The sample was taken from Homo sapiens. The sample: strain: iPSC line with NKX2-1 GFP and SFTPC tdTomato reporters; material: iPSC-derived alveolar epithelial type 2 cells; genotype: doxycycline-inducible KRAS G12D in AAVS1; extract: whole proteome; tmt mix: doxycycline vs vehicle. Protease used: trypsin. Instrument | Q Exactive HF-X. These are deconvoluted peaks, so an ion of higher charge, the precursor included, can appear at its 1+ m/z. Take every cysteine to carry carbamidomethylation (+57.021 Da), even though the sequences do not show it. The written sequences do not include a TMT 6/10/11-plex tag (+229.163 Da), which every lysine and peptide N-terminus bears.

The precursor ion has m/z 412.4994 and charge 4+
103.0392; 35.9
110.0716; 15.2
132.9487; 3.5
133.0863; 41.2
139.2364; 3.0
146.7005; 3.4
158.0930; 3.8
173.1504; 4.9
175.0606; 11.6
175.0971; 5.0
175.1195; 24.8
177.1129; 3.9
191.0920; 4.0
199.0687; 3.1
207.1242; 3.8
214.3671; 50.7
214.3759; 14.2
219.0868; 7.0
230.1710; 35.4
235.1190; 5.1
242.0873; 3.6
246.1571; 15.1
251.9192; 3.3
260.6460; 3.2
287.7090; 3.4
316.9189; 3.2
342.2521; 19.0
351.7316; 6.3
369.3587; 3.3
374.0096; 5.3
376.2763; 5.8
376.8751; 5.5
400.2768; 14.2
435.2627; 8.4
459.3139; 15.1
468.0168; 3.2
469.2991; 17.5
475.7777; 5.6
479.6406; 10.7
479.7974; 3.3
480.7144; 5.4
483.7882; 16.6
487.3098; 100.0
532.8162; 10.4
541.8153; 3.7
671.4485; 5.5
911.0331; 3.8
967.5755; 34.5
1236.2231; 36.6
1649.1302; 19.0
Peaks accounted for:
175.1195,y1
246.1571,y2
435.2627,y5²⁺
483.7882,y6²⁺
400.2768,b2
487.3098,b3
158.0930,y1-NH3
469.2991,b3-H2O
459.3139,a3
110.0716,imm H
230.1710,intact tag
Possible sequences:
1. LGSPPPHKEAR (prob. 0.99)
Molecular formula: C68[13C]8H125N19[15N]2O19; Matched intensity: 40%; Bonds covered: 6 of 10; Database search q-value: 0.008; Protein's organism: Homo sapiens